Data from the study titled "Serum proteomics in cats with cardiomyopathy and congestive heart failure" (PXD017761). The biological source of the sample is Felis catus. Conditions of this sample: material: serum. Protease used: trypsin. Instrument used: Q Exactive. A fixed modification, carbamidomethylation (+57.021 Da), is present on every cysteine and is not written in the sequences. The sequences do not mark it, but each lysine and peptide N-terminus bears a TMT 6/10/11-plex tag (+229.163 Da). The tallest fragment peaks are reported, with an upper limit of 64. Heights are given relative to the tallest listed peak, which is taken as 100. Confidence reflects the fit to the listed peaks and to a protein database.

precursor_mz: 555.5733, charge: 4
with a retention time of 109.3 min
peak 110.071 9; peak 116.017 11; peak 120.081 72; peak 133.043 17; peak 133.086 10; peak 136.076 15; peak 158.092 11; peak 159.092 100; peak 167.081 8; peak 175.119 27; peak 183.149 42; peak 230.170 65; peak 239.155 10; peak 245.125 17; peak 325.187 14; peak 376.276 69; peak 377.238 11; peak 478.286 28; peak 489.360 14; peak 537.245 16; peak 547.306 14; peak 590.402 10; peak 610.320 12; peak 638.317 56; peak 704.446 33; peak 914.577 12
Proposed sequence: FTCPLTGIWPINTLK, 0.99
Mods: only the fixed ones
Elemental formula: C99[13C]8H169N21[15N]2O25S
Explained intensity: 73%
Cleavages seen: 8 of 14
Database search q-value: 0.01
Protein match: Beta-2-glycoprotein 1 (APOH, A0ABI7X0V5)
Residues: 64-78
Stretches of unproven order: P4-W9, P10-I11
Marked peaks: 376.276 y1, 489.360 y2, 590.402 y3, 704.446 y4, 914.577 y6, 377.238 b1, 478.286 b2, 638.317 b3, 610.320 a3, 325.187 int(PIN), 120.081 imm(F), 133.043 imm(C(cam)), 159.092 imm(W), 230.170 whole tag